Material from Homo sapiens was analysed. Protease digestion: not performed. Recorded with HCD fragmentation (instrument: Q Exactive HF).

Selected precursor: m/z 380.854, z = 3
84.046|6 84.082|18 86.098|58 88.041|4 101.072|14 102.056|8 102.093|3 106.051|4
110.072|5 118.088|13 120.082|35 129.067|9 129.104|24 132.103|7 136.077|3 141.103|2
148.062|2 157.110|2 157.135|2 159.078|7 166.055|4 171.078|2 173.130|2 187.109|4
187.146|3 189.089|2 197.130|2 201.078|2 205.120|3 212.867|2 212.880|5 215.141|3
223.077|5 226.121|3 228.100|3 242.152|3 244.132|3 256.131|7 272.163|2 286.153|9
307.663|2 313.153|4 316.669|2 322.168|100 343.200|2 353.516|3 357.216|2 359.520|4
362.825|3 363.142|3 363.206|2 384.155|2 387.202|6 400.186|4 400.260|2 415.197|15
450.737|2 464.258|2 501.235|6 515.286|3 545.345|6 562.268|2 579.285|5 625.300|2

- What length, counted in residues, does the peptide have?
  The peptide is 9 residues long.

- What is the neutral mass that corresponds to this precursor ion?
  It is 1139.540 Da, since (m/z − 1.00728) × 3 gives that value.

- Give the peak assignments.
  {"84.046": "imm. E-H2O", "84.082": "imm. K-NH3", "86.098": "imm. L/I", "88.041": "imm. D", "102.056": "imm. E", "120.082": "imm. F", "159.078": "y2-CH4SO", "166.055": "y1", "223.077": "y2", "272.163": "y3-CH4SO", "286.153": "b2", "357.216": "int DKI", "359.520": "parent-CH4SO 3+", "387.202": "a3", "400.260": "y4-CH4SO", "415.197": "b3", "450.737": "b7-H2O 2+", "464.258": "y4", "515.286": "y5-CH4SO", "562.268": "b4", "579.285": "y5"}

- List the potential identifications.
  REEFDKIGM(+15.99) [confident, 99%]

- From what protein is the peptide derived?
  Cleavage and polyadenylation specificity factor subunit 5 (NUDT21, O43809), residues 68 to 76.